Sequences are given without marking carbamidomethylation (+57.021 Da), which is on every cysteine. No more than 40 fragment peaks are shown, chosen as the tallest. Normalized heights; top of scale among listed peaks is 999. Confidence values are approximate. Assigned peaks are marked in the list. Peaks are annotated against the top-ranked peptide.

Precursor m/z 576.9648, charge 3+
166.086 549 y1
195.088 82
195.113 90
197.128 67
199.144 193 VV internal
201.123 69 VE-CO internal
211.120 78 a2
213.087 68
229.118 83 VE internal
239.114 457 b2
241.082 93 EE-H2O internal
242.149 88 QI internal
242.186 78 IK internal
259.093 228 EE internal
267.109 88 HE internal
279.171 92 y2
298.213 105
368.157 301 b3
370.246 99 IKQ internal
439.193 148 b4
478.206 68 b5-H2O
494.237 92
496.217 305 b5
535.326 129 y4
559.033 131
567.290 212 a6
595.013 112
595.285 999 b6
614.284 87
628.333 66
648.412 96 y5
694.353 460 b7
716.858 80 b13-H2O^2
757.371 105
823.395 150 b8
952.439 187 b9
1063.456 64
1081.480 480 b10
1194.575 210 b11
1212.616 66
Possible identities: {"THEAGVVEEEIKQIF": 0.99}
Modified residues: none
Monoisotopic mass: 1727.8730 Da
Share of listed intensity explained: 84%
Bond coverage: 12 of 14
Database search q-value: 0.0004
Protein match: Hydroxysteroid dehydrogenase-like protein 2 (dhs-6, Q09979)
Protein positions: 296-310
Termini: one end was not made by the enzyme
Order taken from the database: T1-H2, K12-Q13

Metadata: Sample organism: Caenorhabditis elegans. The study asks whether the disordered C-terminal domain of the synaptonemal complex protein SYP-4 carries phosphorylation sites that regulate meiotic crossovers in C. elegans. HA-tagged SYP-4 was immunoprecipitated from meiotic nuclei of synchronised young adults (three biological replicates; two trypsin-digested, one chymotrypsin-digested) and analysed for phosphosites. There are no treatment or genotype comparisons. Experimental condition: strain: syp-4::ha(ie29); gfp::cosa-1(meIs8); genotype: HA-tagged SYP-4, GFP-tagged COSA-1; material: meiotic nuclei from germline; time: young adult (48 hours after L1); medium: peptone-enriched nematode growth medium with E. coli OP50; treatment: bait: anti-HA antibody (SYP-4::HA); extract: anti-HA immunoprecipitation, in-gel digestion. Enzyme used for proteolysis: chymotrypsin.